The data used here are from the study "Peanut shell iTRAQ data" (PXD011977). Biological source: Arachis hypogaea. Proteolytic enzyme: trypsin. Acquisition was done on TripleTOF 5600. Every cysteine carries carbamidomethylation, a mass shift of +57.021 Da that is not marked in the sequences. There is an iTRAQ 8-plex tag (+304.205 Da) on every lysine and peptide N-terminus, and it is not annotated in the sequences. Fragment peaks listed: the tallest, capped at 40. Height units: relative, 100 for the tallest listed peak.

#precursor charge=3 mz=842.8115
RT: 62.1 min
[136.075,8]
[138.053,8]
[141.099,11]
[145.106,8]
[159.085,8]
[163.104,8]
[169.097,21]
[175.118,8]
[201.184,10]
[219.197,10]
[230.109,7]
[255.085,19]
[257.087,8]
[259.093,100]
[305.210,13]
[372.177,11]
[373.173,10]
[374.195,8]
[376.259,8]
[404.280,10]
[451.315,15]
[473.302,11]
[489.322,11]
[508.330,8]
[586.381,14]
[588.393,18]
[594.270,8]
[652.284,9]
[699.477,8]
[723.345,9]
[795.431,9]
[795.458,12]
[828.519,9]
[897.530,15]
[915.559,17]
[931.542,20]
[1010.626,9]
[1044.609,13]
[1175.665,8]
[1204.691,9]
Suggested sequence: PALIESLFFPALQGETGK (99%)
Molecular formula: C104[13C]14H188N26[15N]2O32; Calculated mass: 2525.4355 Da; Precursor error: -9.0 ppm; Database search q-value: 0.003; Observed mass: 2525.413 Da; Residues the ladder does not order: P1-A2, L7-F9, P10-Q13, G14-T16
Ions assigned:
451.32,y1
508.33,y2
795.46,y5
1204.69,y9
473.30,b2
586.38,b3
699.48,b4
828.52,b5
915.56,b6
897.53,b6-H2O
1010.63,b7-H2O